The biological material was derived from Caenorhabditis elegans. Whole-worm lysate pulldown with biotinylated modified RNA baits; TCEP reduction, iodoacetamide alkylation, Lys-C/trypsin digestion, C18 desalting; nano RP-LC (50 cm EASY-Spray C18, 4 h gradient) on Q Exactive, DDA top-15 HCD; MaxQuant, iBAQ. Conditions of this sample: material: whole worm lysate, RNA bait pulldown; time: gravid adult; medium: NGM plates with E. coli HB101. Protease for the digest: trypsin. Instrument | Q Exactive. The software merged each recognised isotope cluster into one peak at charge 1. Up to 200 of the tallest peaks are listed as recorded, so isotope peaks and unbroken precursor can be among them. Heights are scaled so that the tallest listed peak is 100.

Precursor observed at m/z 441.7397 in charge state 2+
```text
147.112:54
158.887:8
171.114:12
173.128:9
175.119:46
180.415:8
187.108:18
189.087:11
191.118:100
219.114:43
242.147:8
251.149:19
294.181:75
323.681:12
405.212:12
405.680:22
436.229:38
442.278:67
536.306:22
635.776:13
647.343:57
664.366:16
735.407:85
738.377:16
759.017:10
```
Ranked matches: {"FAQLEFK": 0.99}
Calculated mass: 881.4647 Da
Precursor mass error: +0.2 ppm
Bonds covered: 5 of 6
From protein: rRNA biogenesis protein RRP5 (let-716, Q18038)
Position in protein: 1636-1642
Species: Caenorhabditis elegans
Neutral mass: 881.465 Da
Fragment matches: 147.112: y1, 294.181: y2, 536.306: y4, 664.366: y5, 735.407: y6, 219.114: b2, 405.212: y3-18, 647.343: y5-17, 323.681: y5-18^2+, 191.118: a2